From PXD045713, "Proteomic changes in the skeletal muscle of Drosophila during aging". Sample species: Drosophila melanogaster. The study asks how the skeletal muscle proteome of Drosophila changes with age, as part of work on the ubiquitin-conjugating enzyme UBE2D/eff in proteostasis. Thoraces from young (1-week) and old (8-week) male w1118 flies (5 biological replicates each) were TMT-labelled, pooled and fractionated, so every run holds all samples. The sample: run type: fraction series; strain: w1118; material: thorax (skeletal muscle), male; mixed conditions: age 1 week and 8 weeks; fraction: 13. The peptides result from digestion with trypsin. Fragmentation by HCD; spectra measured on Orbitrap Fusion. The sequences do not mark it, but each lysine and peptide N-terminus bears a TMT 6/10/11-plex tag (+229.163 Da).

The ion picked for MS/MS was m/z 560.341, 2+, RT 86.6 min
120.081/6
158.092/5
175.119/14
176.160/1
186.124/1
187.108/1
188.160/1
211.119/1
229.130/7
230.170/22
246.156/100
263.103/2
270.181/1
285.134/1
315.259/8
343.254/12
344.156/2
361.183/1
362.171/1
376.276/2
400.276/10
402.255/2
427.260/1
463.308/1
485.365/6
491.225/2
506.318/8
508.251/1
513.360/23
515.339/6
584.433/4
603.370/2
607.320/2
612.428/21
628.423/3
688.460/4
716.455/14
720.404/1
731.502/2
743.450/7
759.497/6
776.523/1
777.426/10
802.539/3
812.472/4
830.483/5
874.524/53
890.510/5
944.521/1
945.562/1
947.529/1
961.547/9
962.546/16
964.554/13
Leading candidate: LGLVFDAR
Estimated probability: 0.99
Close rivals: none found
Chemical formula: C49[13C]4H87N12[15N]O13 | Bonds covered: 7 of 7 | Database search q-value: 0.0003 | Source protein: UDP-glucose:glycoprotein glucosyltransferase (Uggt, Q09332) | Location: 518-525 | Organism: Drosophila melanogaster | Observed mass: 1118.667 Da | Order not fixed by the main ion series: none
Marked peaks: 246.156 (y2+) | 874.524 (b6+) | 513.360 (b3+) | 230.170 (whole tag) | 612.428 (b4+) | 175.119 (y1+) | 343.254 (b1+) | 777.426 (y7+) | 400.276 (b2+) | 315.259 (a1+) | 229.130 (y2-NH3+) | 485.365 (a3+) | 759.497 (b5+) | 120.081 (imm F) | 158.092 (y1-NH3+) | 584.433 (a4+) | 263.103 (int FD) | 344.156 (y3-NH3+) | 491.225 (y4-NH3+) | 731.502 (a5+) | 607.320 (y5+) | 361.183 (y3+) | 270.181 (int GLV) | 720.404 (y6+) | 945.562 (b7+) | 508.251 (y4+) | 362.171 (int VFD)